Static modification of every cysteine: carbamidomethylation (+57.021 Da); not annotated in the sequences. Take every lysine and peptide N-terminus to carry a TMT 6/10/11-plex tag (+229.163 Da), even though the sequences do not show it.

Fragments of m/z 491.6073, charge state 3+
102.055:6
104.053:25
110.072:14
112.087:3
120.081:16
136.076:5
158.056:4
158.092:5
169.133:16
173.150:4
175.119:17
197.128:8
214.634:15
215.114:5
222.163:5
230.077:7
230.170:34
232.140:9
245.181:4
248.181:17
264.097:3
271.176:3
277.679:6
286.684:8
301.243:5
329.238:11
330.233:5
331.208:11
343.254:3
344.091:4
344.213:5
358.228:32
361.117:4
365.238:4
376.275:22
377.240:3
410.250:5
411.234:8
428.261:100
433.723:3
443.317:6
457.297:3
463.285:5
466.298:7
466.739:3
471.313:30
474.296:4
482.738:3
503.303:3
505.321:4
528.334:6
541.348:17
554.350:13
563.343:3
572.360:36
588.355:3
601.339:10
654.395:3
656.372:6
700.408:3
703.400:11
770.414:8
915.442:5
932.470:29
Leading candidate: QITMNDLPVGR - 0.99
Mods: only the fixed ones; Molecular formula: C60[13C]4H110N17[15N]O19S; Precursor error: -1.3 ppm; Explained intensity: 69%; Bonds covered: 10 of 10; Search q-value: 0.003; Protein match: thioredoxin-dependent peroxiredoxin (Prx4, A0A7G3WD95); Precursor neutral mass: 1471.800 Da; Stretches of unproven order: none
Marked peaks: 104.053 imm. M; 112.087 imm. R-NH3; 158.092 y1-NH3; 169.133 int. PV-CO; 175.119 y1; 197.128 int. PV; 214.634 y4++; 215.114 y2-NH3; 230.077 int. ND; 230.170 intact tag; 232.140 y2; 271.176 y5++; 330.233 a1; 331.208 y3; 358.228 b1; 361.117 int. MND; 410.250 y4-H2O; 411.234 y4-NH3; 428.261 y4; 443.317 a2; 471.313 b2; 541.348 y5; 554.350 b3-H2O; 572.360 b3; 656.372 y6; 703.400 b4; 770.414 y7; 915.442 b6-NH3; 932.470 b6

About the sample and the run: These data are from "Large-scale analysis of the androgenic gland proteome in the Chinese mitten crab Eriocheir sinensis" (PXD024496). Taxonomy: Eriocheir sinensis. The sample: material: androgenic gland. The proteins underwent trypsin digestion. Data were collected with HCD fragmentation on Q Exactive HF.